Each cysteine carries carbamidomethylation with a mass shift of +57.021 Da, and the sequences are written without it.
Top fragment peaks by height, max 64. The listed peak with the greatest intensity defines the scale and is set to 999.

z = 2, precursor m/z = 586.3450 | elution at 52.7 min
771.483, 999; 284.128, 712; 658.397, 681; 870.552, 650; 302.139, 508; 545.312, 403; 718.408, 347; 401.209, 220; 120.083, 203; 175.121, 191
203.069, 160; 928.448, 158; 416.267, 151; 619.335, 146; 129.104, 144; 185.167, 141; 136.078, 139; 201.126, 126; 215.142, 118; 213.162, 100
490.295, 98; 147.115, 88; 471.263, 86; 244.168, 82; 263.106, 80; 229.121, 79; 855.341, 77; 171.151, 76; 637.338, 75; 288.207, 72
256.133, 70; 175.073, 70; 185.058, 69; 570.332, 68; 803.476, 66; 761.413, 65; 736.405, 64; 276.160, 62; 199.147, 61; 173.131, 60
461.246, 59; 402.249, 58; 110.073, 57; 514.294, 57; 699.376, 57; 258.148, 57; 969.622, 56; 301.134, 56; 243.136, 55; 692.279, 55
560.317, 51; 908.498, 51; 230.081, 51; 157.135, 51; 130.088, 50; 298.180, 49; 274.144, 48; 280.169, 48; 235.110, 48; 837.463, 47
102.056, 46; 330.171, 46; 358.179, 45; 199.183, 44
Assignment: DSVVLLEQIR
Conf.: confident
Molecular formula: C51H90N14O17
Monoisotopic mass: 1170.6608 Da
Error: +12.5 ppm
Precursor neutral mass: 1170.675 Da
Order not fixed by the main ion series: D1-S2
Fragment ions: [(102.056, "imm. E"), (171.151, "VV-28 internal"), (175.073, "a2"), (175.121, "y1"), (185.058, "b2-18"), (185.167, "VL-28 internal"), (199.147, "VV internal"), (203.069, "b2"), (213.162, "VL internal"), (215.142, "LE-28 internal"), (243.136, "LE internal"), (274.144, "a3"), (284.128, "b3-18"), (288.207, "y2"), (302.139, "b3"), (401.209, "b4"), (416.267, "y3"), (514.294, "b5"), (545.312, "y4"), (658.397, "y5"), (771.483, "y6"), (870.552, "y7"), (969.622, "y8")]
Likely interfering peptide: DNKIVENDIVETLEK, 3+, precursor 586.98. Ions: y1 147.115, b2 230.081, y2 276.160, b3 358.179, b4 471.263, y4 490.295, b5 570.332, y5 619.335, b6 699.376, y6 718.408, b8 928.448

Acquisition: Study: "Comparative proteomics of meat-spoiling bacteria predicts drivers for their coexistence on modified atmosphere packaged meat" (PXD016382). Conditions of this sample: material: bacterial cells; medium: meat simulation medium; time: exponential growth phase. The proteins were cleaved with trypsin. MS instrument: Q Exactive HF-X | fragmentation: HCD.